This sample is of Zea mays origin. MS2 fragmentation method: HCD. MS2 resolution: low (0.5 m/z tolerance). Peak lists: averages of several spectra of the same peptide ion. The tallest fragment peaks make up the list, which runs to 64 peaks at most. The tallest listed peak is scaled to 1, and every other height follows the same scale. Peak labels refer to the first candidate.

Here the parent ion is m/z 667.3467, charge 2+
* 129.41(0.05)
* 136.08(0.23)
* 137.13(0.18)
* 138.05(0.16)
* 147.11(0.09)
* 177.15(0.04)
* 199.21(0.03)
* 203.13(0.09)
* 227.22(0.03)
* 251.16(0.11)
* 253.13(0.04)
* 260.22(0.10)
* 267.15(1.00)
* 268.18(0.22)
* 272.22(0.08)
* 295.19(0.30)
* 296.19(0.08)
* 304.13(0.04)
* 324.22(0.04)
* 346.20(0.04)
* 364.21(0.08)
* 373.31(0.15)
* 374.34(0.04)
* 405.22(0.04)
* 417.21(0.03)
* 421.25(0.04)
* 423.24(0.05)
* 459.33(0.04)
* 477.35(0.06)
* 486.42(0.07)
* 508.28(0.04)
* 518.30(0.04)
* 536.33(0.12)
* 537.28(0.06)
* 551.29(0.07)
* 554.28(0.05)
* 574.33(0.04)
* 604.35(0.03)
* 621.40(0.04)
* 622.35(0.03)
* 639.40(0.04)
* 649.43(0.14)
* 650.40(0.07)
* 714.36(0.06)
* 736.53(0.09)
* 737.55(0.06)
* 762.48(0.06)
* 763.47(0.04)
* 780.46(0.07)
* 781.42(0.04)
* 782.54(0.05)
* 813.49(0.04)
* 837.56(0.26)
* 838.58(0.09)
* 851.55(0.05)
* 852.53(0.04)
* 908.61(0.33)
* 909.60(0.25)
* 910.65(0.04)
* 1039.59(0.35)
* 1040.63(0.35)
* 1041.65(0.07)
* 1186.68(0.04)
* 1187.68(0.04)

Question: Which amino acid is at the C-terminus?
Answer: That is lysine (K).

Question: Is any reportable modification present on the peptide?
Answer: No, none to report.

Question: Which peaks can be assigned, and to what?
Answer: y1 +K 147.11; y2 +L 260.22; y3 +I 373.31; y4 +I 486.42; y5 +Y 649.43; y6 +S 736.53; y7 +D 851.55; y8 +G 908.61; y9 +M 1039.59; y10 +F 1186.68; b2 +FF 295.19; b10 1187.68; a2 267.15; imm(Y) 136.08; y3 13C 374.34; y5 13C 650.40; y7 13C 852.53

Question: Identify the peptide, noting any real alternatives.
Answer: FFMGDSYIILK
ID confidence: 99%

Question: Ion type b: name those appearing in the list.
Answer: b2 and b10.

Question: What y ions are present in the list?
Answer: y1, y2, y3, y4, y5, y6, y7, y8, y9 and y10.

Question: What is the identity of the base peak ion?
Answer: m/z: 267.15 | Ion: a2 | Description: the first 2 residues (FF), charge 1+, minus CO